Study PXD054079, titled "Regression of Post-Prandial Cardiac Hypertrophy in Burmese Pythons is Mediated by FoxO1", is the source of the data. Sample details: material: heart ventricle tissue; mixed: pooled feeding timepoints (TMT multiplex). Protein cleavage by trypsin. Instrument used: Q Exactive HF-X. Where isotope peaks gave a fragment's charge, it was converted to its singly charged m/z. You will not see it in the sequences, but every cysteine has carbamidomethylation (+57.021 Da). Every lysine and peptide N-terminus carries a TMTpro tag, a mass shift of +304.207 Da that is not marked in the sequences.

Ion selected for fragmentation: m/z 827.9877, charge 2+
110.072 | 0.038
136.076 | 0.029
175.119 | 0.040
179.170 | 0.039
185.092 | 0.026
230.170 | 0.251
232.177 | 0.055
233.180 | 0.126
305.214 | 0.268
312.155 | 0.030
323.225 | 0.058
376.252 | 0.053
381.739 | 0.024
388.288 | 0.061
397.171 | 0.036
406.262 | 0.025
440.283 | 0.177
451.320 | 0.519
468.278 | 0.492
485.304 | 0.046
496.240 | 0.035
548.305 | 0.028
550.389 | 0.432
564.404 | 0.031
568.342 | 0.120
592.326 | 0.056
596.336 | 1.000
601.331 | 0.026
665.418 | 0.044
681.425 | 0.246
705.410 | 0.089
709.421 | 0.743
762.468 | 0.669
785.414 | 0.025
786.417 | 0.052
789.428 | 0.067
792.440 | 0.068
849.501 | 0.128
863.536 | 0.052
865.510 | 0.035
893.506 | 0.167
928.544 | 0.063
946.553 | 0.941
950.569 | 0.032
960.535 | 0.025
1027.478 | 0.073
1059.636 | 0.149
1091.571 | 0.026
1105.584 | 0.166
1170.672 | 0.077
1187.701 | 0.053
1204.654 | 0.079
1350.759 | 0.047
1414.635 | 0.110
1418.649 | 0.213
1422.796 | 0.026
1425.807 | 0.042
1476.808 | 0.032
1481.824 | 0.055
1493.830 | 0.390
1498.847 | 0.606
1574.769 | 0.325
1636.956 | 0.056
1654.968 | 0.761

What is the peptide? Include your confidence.
* YQLPSPDVK - 99%

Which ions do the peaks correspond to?
- b2, 596.336
- y6, 946.553
- p, 1654.968
- b3, 709.421
- y4, 762.468
- y1, 451.320
- b1, 468.278
- y2, 550.389
- tag ion, 305.214
- a3, 681.425
- a1, 440.283
- b5, 893.506
- b7, 1105.584
- y7, 1059.636
- y5, 849.501
- a2, 568.342
- b8, 1204.654
- y8-NH3, 1170.672
- y6-H2O, 928.544
- y8, 1187.701
- y3, 665.418
- PSPD internal, 397.171
- PSPDV internal, 496.240
- a5, 865.510
- PDV internal, 312.155
- imm Y, 136.076
- PS internal, 185.092
- y4^2, 381.739

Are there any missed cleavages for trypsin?
No, none.

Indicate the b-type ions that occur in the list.
b1, b2, b3, b5, b7 and b8.

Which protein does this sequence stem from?
Protein ADP-ribosylarginine hydrolase-like protein 1 isoform X1 (ADPRHL1, A0A9F5MPV3), residues 1588 to 1596.